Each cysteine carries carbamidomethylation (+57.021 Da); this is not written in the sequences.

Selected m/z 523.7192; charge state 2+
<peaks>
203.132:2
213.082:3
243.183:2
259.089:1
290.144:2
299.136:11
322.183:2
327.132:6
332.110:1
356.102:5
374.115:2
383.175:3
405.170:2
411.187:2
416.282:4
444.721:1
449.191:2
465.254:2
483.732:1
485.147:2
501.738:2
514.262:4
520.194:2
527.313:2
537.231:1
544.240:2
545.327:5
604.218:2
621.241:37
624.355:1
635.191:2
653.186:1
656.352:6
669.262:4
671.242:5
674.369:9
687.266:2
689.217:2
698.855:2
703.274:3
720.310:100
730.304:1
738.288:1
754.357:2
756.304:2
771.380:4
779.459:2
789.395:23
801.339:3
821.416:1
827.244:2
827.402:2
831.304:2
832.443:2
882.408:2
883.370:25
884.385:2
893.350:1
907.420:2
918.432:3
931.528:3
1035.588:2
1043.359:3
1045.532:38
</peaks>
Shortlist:
- YYVTDDDR - 99%
Modifications: none; Chemical formula: C45H63N11O18; Backbone bonds with an ion: 6 of 7; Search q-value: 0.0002; Species: Periconia digitata; Order not shown by the fragments: D7-R8
Fragment assignments:
720.310,y6
621.241,y5
883.370,y7
299.136,a2
327.132,b2
703.274,y6-NH3
604.218,y5-NH3
405.170,y3
290.144,y2
520.194,y4

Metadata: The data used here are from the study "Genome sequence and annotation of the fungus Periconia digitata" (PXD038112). The sample was taken from Periconia digitata. Digested with trypsin. Spectra were acquired on timsTOF Pro.